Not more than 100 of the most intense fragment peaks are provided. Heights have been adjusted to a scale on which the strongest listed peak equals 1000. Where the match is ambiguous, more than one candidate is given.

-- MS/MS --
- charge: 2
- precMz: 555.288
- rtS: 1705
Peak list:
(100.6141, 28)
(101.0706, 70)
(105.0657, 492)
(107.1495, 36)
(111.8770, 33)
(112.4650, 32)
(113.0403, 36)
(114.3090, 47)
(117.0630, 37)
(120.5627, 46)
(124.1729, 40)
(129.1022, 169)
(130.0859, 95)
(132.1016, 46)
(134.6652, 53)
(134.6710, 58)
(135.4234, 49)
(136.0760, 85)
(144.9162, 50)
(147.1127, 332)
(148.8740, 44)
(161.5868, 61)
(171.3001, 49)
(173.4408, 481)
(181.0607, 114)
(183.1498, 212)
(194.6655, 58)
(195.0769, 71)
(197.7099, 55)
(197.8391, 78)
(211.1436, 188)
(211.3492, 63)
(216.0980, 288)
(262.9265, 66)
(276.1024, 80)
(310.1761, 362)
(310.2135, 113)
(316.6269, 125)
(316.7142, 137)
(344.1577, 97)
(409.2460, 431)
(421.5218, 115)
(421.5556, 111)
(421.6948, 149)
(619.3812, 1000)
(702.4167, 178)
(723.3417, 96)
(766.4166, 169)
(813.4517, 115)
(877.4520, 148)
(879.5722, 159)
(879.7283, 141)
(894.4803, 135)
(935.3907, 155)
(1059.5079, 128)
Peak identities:
* 619.3812 = y5
* 409.2460 = y3
* 310.1761 = y2
* 147.1127 = y1
* 216.0980 = b2
* 183.1498 = internal PI-CO
* 211.1436 = internal PI
* 702.4167 = y6-CH4SO
* 129.1022 = y1-H2O
* 766.4166 = y6
* 877.4520 = y7-NH3
* 894.4803 = y7
* 310.2135 = internal PIV
* 344.1577 = b3
* 130.0859 = y1-NH3
* 136.0760 = immonium Y
* 276.1024 = internal QM(ox)
* 101.0706 = immonium Q
Likeliest peptide: SQQM(ox)PIVYK
Match probability: 99%
Mods: oxidation on M4
Molecular formula: C49H80N12O15S
Monoisotopic mass: 1108.5587 Da
Share of listed intensity explained: 53%
Cleavages seen: 6 of 8
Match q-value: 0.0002
Species: Homo sapiens

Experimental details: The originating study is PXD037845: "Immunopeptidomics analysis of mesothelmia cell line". The sample was sourced from Homo sapiens. Prep note: protease digestion skipped. MS/MS acquired on Orbitrap Fusion.